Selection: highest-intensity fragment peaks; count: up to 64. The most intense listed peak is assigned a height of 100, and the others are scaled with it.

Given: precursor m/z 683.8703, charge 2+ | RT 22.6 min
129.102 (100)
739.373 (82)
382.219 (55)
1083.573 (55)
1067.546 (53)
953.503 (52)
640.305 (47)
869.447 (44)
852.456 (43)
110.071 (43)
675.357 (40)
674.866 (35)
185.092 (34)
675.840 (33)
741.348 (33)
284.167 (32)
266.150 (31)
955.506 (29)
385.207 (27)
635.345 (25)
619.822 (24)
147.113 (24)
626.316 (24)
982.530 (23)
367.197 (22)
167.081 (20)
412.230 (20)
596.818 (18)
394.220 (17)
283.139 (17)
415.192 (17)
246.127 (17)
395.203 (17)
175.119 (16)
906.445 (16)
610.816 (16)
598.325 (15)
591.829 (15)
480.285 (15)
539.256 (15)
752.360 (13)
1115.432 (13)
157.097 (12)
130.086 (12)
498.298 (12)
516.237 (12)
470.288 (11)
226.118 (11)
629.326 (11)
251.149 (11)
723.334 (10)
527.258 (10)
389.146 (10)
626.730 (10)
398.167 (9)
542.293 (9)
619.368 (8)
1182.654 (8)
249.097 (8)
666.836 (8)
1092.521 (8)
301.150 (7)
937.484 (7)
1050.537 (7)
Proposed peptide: PSVTLKDVDQHK (prob. 0.99)
Mods: none
Monoisotopic mass: 1365.7252 Da
Precursor error: +0.6 ppm
Matched intensity: 55%
Bond coverage: 10 of 11
Taxon: Nasonia vitripennis
Neutral mass: 1365.726 Da
Assigned peaks: 110.071 [Imm-H], 129.102 [y1-H2O], 130.086 [y1-NH3], 147.113 [y1], 157.097 [a2], 167.081 [b2-H2O], 185.092 [b2], 266.150 [b3-H2O], 284.167 [y2], 367.197 [b4-H2O], 385.207 [b4], 394.220 [y3-H2O], 395.203 [y3-NH3], 412.230 [y3], 480.285 [b5-H2O], 498.298 [b5], 527.258 [y4], 542.293 [b10++], 591.829 [y10++], 610.816 [b11++], 626.316 [y5], 635.345 [y11++], 674.866 [precursor-H2O++], 675.357 [precursor-NH3++], 723.334 [y6-H2O], 741.348 [y6], 869.447 [y7], 937.484 [b9-H2O], 955.506 [b9], 982.530 [y8], 1083.573 [b10], 1182.654 [y10]
Likely also present: GDKNTIVTSYNR, charge 2, m/z 684.35; its peaks: 175.119 [y1], 301.150 [b3], 415.192 [b4], 516.237 [b5], 539.256 [y4], 629.326 [b6], 640.305 [y5], 739.373 [y6], 852.456 [y7], 953.503 [y8], 1067.546 [y9]

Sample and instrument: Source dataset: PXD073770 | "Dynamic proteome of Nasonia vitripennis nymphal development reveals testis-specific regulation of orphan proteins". Origin (species): Nasonia vitripennis. The protein sample was treated with trypsin for digestion. The experiment used Q Exactive HF as its mass spectrometer.